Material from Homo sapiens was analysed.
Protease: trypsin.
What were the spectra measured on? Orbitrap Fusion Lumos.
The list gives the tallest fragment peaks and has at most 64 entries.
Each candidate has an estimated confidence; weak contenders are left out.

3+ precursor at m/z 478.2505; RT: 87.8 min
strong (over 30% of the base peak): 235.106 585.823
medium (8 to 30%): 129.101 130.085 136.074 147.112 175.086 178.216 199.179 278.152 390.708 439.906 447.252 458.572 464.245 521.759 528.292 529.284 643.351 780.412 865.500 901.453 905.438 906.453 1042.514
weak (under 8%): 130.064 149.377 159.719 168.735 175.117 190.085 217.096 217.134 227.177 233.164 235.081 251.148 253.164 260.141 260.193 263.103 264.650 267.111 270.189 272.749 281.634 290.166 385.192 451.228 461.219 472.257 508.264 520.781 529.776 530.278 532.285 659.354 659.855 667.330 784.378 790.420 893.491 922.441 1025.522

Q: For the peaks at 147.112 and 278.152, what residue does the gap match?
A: A gap of 131.040 fits methionine (M), residue mass 131.040.

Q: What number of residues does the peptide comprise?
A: It contains 11 residues.

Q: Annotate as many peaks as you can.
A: y1 at 147.112; y2 at 278.152; y4 at 528.292; y4 2+ at 264.650; y7 at 901.453; y7 2+ at 451.228; y8 2+ at 529.284; y9 2+ at 585.823; y10 2+ at 659.354; y10 3+ at 439.906; b2 at 263.103; b4 at 532.285; b7 at 905.438; b8 at 1042.514; b8 2+ at 521.759; y1-H2O at 129.101; y1-NH3 at 130.085; y2-H2O at 260.141; a2 at 235.106; int. HI at 251.148; int. LR at 270.189; y10 2+ iso1 at 659.855

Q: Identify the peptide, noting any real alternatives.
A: DFLRPFEHIMK
Confidence: 0.99